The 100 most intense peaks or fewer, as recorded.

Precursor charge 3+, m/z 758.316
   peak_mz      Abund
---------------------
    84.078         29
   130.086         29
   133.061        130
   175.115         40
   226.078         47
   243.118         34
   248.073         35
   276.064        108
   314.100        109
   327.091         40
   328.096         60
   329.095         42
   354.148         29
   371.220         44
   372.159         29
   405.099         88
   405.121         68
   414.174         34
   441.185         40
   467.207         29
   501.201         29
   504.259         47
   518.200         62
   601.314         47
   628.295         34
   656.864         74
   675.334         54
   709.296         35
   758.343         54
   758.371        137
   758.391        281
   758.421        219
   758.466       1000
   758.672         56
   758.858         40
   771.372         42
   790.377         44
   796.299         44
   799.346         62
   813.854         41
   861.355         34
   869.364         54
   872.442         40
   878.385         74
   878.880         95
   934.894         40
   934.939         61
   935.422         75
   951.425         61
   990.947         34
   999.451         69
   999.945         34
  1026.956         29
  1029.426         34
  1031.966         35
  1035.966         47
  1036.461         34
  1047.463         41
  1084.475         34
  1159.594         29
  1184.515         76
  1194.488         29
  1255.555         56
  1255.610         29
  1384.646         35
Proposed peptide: DC[Carbamidomethyl]ELENQEAHEQDGNDELK
P(correct): 90%
Mods: carbamidomethylation on C2 | Formula: C89H137N27O41S | Share of listed intensity explained: 20% | Species: Homo sapiens | Precursor neutral mass: 2271.926 Da | Stretches of unproven order: D1-C2, E3-L4, N6-E8, E11-D13, G14-N15, D16-K19
Peak assignments: 504.259: y4, 675.334: y6, 1047.463: y9, 1184.515: y10, 1255.555: y11, 628.295: y11(2+), 813.854: y14(2+), 878.385: y15(2+), 999.451: y17(2+), 276.064: b2, 518.200: b4, 130.086: y1-NH3, 869.364: y15-H2O(2+), 248.073: a2, 878.880: y15(2+) isotope, 999.945: y17(2+) isotope

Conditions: The sample under study is from Homo sapiens. Enzyme used for proteolysis: trypsin. The measurements were made on TripleTOF 5600.